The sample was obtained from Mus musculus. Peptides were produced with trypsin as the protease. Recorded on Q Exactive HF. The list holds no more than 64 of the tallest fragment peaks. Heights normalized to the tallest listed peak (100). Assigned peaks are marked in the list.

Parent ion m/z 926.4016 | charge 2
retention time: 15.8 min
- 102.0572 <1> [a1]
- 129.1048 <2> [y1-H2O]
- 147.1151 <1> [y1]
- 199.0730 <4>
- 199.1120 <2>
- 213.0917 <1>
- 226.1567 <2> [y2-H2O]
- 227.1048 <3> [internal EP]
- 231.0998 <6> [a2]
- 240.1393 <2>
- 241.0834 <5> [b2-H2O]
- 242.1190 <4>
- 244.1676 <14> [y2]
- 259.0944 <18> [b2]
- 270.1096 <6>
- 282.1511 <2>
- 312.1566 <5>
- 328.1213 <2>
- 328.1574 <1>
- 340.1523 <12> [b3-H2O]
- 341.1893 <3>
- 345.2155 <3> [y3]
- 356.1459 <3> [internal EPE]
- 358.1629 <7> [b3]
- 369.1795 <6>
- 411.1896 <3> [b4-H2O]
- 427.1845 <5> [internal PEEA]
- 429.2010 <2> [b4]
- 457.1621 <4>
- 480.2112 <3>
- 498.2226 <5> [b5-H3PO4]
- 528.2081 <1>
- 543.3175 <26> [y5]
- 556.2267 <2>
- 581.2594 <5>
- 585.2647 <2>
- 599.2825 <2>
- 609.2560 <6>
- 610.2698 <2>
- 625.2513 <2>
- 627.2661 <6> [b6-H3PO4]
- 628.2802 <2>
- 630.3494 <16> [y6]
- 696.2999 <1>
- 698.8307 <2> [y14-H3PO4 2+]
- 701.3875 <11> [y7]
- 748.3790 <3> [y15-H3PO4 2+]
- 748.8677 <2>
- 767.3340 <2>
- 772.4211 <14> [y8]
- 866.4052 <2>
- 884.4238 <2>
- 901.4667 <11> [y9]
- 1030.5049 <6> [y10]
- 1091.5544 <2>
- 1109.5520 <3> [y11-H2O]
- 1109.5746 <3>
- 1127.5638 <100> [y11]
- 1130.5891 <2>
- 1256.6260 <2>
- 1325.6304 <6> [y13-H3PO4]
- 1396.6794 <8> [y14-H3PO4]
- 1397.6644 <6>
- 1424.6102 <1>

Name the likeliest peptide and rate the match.
EEVAS[Phospho]EPEEAASPTTPK
Confidence in the match: very strong
Could also be: -

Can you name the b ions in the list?
b2, b3 and b4.